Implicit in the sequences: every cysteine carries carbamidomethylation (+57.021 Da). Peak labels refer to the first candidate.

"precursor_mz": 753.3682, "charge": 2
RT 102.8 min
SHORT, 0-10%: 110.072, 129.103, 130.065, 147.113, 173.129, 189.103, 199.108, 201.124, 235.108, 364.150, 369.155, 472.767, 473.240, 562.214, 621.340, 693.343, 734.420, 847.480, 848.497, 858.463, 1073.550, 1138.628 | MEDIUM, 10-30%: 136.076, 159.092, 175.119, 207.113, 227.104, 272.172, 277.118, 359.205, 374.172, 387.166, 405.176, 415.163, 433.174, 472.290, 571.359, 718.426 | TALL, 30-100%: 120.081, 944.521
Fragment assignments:
y1: 175.12
y2: 272.17
y3: 359.21
y4: 472.29
y5: 571.36
y6: 718.43
y7: 847.48
y8: 944.52
y8²⁺: 472.77
y9: 1073.55
b4: 433.17
b5: 562.21
b4-H2O: 415.16
a4: 405.18
internal IS-CO: 173.13
internal EP-CO: 199.11
internal IS: 201.12
internal SF-CO: 207.11
internal EP: 227.10
internal SF: 235.11
internal FE: 277.12
internal SFE: 364.15
internal FEP: 374.17
internal PEFV: 473.24
F immonium: 120.08
Top hit: (pyro)-QSSFEPEFVISPR, 99%
Elemental formula: C69H100N16O22 | Theoretical neutral mass: 1504.7198 Da | Organism: Homo sapiens | Neutral mass: 1504.722 Da

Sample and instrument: Taxonomy: Homo sapiens. Digestion of the proteins employed trypsin. Precursor fragmentation: HCD.